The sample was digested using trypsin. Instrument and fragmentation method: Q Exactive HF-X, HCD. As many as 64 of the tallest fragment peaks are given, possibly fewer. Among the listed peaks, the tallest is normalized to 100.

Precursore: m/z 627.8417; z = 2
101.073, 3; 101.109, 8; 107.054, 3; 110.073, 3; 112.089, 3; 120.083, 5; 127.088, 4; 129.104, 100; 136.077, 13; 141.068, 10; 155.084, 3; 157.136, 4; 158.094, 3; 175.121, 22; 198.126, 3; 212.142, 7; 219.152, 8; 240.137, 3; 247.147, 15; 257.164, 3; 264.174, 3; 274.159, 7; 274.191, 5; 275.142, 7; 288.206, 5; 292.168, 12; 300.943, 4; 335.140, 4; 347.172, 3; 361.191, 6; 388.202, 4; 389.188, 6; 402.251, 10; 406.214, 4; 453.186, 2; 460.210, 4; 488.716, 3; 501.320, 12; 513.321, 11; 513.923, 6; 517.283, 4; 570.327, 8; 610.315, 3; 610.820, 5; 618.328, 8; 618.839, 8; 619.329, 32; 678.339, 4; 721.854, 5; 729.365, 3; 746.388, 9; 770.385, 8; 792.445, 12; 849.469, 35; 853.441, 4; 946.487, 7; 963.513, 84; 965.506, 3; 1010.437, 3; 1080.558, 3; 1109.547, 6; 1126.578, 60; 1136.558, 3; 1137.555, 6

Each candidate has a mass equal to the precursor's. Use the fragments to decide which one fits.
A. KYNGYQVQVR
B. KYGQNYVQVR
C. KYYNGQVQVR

Candidate A. Matched b and y ions by option: 11 for A, 8 for B and 8 for C.

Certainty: 0.99
Identified fragments:
101.073 → imm. Q
101.109 → a1
112.089 → imm. R-NH3
136.077 → imm. Y
158.094 → y1-NH3
175.121 → y1
257.164 → y2-NH3
264.174 → a2
274.159 → b2-H2O
274.191 → y2
275.142 → b2-NH3
292.168 → b2
335.140 → internal YNG
388.202 → b3-H2O
389.188 → b3-NH3
402.251 → y3
406.214 → b3
501.320 → y4
618.839 → parent-H2O(2+)
619.329 → parent-NH3(2+)
792.445 → y6
849.469 → y7
946.487 → y8-NH3
963.513 → y8
1080.558 → b9
1109.547 → y9-NH3
1126.578 → y9